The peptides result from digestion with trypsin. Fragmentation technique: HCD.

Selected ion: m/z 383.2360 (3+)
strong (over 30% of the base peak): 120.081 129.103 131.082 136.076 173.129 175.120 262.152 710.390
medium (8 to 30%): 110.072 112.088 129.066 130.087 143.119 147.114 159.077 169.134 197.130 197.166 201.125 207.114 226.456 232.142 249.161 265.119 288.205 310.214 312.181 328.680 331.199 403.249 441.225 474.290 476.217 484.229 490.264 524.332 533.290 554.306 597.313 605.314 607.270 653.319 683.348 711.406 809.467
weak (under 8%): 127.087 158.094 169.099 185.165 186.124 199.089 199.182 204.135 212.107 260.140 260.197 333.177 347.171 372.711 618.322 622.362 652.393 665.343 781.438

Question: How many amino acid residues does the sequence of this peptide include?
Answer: Residue count: 10.

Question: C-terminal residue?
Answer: R, that is, arginine.

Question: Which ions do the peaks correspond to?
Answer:
- y1, 175.120
- y2, 232.142
- y3, 347.171
- y4, 484.229
- y5, 597.313
- y7, 809.467
- y1-17, 158.094
- immonium H, 110.072
- immonium R-17, 112.088

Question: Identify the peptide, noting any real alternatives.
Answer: KIPVLLHDGR
Probability correct: 99%
Also possible: none in contention

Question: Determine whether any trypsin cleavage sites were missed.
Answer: 1; cleavage was missed after K1.